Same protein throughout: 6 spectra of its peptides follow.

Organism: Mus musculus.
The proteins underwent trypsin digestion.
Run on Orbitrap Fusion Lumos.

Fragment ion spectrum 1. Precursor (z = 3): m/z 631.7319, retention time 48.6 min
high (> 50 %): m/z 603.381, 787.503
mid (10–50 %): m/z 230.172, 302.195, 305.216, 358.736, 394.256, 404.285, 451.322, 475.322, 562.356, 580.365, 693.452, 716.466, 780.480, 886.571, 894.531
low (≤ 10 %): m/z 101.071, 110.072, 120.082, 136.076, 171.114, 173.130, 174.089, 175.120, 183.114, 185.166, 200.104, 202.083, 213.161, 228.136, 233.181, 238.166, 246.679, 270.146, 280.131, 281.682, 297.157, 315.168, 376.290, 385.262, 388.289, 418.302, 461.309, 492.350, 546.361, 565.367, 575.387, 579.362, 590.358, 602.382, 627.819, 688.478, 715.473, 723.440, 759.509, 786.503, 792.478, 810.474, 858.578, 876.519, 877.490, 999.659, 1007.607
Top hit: [TMTpro]-VAQLAVINSLEK[TMTpro], probability 99%
Peaks accounted for:
imm. Q	101.071
int AV	171.114
int NS-CO	174.089
int VI-CO	185.166
int AQ	200.104
int NS	202.083
int VI	213.161
int IN	228.136
y2-H2O²⁺	281.682
int INS-H2O	297.157
whole tag	305.216
int INS	315.168
a1	376.290
b1	404.285
y1	451.322
b2	475.322
y2-H2O	562.356
a3	575.387
y2	580.365
b3	603.381
y3	693.452
b4	716.466
a5	759.509
y4	780.480
b5	787.503
a6	858.578
y5-H2O	876.519
b6	886.571
y5	894.531
b7	999.659
y6	1007.607

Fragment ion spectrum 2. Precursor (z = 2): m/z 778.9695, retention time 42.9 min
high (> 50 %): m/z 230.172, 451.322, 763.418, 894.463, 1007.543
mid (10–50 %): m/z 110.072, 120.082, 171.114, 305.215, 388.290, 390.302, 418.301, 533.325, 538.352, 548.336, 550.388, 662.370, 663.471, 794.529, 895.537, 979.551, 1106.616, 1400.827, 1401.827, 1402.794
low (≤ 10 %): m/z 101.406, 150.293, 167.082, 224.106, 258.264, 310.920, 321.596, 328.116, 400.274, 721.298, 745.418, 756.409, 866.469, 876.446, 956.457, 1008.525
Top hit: [TMTpro]-LDETMLVK[TMTpro], probability 99%
Peaks accounted for:
whole tag	305.215
a1	390.302
b1	418.301
y1	451.322
b2	533.325
y2	550.388
b3	662.370
y3	663.471
b4-H2O	745.418
b4	763.418
a5	866.469
b5-H2O	876.446
b5	894.463
a6	979.551
b6	1007.543
b7	1106.616

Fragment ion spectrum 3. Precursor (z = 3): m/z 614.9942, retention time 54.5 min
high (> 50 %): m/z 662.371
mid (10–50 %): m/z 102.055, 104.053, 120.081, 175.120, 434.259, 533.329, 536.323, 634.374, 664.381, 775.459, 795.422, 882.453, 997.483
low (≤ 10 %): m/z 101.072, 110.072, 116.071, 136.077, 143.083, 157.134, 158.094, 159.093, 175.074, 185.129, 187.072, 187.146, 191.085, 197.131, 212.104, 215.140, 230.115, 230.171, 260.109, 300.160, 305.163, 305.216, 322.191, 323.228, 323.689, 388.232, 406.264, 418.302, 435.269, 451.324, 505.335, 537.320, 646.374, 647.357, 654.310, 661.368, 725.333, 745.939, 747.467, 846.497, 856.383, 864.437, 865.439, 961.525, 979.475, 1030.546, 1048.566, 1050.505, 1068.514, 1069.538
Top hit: [TMTpro]-EVELADSMQTLFR, probability 99%
Peaks accounted for:
imm. Q	101.072
imm. E	102.055
imm. M	104.053
imm. F	120.081
int LA-CO	157.134
y1-NH3	158.094
y1	175.120
int LA	185.129
int AD	187.072
int TL-CO	187.146
int TL-H2O	197.131
int QT-H2O	212.104
int TL	215.140
int QT	230.115
int MQ	260.109
int LAD	300.160
y2-NH3	305.163
whole tag	305.216
y2	322.191
y5-H2O²⁺	323.689
a1	406.264
b1	434.259
y3	435.269
a2	505.335
b2	533.329
y4	536.323
a3	634.374
y5-H2O	646.374
y5-NH3	647.357
b3	662.371
y5	664.381
a4	747.467
b4	775.459
y6	795.422
b5	846.497
y7-H2O	864.437
y7-NH3	865.439
y7	882.453
b6	961.525
y8-H2O	979.475
y8	997.483
b7-H2O	1030.546
b7	1048.566
y9-H2O	1050.505
y9	1068.514

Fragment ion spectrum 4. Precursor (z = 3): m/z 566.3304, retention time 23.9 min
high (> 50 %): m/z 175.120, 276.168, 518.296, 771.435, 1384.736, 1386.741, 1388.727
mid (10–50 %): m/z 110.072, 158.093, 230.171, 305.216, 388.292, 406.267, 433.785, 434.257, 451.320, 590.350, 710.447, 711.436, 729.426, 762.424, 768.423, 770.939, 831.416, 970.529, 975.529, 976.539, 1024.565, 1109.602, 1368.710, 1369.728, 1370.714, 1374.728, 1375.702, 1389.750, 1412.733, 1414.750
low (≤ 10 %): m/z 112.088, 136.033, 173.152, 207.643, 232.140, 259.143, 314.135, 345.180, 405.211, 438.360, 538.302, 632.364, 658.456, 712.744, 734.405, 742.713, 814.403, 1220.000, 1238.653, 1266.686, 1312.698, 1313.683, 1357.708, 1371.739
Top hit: [TMTpro]-EK[TMTpro]PTDLETR, probability 99%
Peaks accounted for:
imm. R-NH3	112.088
y1-NH3	158.093
y1	175.120
y2-NH3	259.143
y2	276.168
whole tag	305.216
int PTD	314.135
y3	405.211
a1	406.267
b2²⁺	433.785
b1	434.257
y4	518.296
b5²⁺	590.350
y8²⁺	632.364
y7-NH3	814.403
y7	831.416

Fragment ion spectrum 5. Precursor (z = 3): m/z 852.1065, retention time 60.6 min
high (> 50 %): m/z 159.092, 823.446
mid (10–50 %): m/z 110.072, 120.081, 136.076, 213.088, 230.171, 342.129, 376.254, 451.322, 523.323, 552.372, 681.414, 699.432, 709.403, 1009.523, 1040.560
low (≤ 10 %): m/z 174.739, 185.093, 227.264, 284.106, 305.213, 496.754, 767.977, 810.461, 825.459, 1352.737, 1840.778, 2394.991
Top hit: [TMTpro]-AFWNWVENYPDEFTK[TMTpro], probability 99%
Peaks accounted for:
imm. F	120.081
imm. Y	136.076
imm. W	159.092
int PD-CO	185.093
int PD	213.088
int PDE	342.129
b1	376.254
y1	451.322
b2	523.323
y2	552.372
a3	681.414
y3	699.432
b3	709.403
y4-H2O	810.461
b4	823.446
b5	1009.523
y6	1040.560

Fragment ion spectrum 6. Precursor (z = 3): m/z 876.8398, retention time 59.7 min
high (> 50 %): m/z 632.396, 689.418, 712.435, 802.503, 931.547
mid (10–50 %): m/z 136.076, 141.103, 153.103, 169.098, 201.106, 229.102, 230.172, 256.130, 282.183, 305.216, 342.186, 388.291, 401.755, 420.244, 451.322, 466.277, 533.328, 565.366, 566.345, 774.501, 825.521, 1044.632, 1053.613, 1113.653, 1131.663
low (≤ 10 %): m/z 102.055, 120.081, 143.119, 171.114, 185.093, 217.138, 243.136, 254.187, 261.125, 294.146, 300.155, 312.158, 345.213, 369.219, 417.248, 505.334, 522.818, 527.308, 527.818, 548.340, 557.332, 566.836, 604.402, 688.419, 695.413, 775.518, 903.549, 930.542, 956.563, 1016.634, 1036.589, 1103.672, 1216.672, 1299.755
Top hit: [TMTpro]-DLVGLELSPALYPMLFNK[TMTpro], probability 99%
Peaks accounted for:
imm. E	102.055
imm. F	120.081
imm. Y	136.076
int PA-CO	141.103
int GL-CO	143.119
int PA	169.098
int GL	171.114
int SP	185.093
int PM-CO	201.106
int PM	229.102
int LE	243.136
int SPA	256.130
int YP	261.125
int PAL	282.183
int GLE	300.155
whole tag	305.216
int PML	342.186
b1	420.244
y1	451.322
a2	505.334
y6²⁺	527.308
b2	533.328
y2-NH3	548.340
y2	565.366
a3	604.402
b3	632.396
b4	689.418
y3-NH3	695.413
y3	712.435
b5	802.503
y4	825.521
a6	903.549
b6	931.547
y5	956.563
a7	1016.634
y6-NH3	1036.589
b7	1044.632
y6	1053.613
a8	1103.672
b8-H2O	1113.653
b8	1131.663
y7	1216.672
b10	1299.755

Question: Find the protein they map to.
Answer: Neurofibromin (Nf1, Q04690).